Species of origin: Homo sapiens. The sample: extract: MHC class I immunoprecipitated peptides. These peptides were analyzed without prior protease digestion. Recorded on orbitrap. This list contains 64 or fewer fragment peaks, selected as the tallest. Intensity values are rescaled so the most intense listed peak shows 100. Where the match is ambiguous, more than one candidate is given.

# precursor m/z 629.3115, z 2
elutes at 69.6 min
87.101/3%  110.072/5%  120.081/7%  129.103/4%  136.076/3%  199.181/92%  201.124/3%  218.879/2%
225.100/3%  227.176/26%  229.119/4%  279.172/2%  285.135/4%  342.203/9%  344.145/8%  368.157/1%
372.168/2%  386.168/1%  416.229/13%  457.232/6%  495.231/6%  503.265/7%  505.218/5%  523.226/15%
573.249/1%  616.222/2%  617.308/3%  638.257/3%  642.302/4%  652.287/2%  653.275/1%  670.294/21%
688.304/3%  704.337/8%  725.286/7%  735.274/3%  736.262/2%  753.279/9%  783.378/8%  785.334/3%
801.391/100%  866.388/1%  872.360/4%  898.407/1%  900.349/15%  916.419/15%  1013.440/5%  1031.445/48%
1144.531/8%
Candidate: LLDDPSNSHFI (confident)
Monoisotopic mass: 1256.6037 Da; Share of listed intensity explained: 84%; Bond coverage: 9 of 10; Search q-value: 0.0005; Source protein: ETS translocation variant 1 (ETV1, P50549); Precursor neutral mass: 1256.608 Da; Residues the ladder does not order: F10-I11
Fragment assignments:
mz,ion
279.172,y2
416.229,y3
503.265,y4
617.308,y5
704.337,y6
801.391,y7
916.419,y8
1031.445,y9
1144.531,y10
227.176,b2
342.203,b3
457.232,b4
783.378,y7-H2O
898.407,y8-H2O
1013.440,y9-H2O
199.181,a2
201.124,int(LD-CO)
225.100,int(SH)
229.119,int(LD)
285.135,int(HF)
344.145,int(LDD)
372.168,int(SHF)
386.168,int(PSNS)
523.226,int(PSNSH)
670.294,int(PSNSHF)
110.072,immonium H
120.081,immonium F